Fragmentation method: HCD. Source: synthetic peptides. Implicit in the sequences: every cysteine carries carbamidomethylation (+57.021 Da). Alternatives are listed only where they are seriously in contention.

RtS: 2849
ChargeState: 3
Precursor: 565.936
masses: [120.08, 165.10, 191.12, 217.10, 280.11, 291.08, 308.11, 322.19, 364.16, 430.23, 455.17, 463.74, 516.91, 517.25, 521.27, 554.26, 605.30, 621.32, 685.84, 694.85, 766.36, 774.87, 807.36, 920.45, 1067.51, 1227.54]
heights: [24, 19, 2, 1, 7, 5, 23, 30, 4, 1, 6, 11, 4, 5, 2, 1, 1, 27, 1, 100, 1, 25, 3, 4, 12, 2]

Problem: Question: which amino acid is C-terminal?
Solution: Arginine, i.e. R.

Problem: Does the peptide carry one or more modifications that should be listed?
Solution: No reportable modification.

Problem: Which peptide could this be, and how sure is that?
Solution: FCFLSDYGRLDFR (confidence 99%)

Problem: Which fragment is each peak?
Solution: 322.19 y2, 463.74 y7++, 621.32 y10++, 694.85 y11++, 774.87 y12++, 516.91 y12+++, 308.11 b2, 455.17 b3, 685.84 y11-H2O++, 766.36 y12-NH3++, 280.11 a2, 120.08 immonium F, 517.25 y12+++ isotope